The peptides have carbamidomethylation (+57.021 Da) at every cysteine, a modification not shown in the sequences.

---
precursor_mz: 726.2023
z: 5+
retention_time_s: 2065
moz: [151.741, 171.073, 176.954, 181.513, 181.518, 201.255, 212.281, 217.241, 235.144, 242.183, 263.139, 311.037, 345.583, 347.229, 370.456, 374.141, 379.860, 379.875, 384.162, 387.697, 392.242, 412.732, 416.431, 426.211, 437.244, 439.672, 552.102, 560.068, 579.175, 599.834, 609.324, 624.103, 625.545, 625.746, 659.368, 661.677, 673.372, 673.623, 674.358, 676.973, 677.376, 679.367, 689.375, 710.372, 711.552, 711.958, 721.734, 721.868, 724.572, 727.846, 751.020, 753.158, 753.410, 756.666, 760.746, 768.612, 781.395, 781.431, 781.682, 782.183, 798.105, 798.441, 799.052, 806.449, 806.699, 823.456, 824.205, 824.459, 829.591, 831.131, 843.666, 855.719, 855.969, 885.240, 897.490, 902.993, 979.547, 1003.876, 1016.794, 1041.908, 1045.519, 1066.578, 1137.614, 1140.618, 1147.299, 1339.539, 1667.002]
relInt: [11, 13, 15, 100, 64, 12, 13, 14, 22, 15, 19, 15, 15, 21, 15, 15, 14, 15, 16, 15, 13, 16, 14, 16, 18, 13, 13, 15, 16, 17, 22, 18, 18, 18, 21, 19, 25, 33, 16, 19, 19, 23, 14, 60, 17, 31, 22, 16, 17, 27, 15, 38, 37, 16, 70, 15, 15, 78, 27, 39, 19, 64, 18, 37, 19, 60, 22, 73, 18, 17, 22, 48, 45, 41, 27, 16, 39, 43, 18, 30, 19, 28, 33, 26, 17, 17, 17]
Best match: VFHTVRPSIPNVPHTRPAAEALVASGVLTFDSLK (prob. 0.60)
Annotated peaks:
347.229 y3
609.324 y5
676.973 y32^5
710.372 y6
760.746 y22+++
823.456 y7
979.547 y9
1066.578 y10
1137.614 y11
1140.618 y22++

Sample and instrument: Source organism: Chlamydomonas reinhardtii. Cleavage enzyme: trypsin. MS/MS acquired on Orbitrap Eclipse.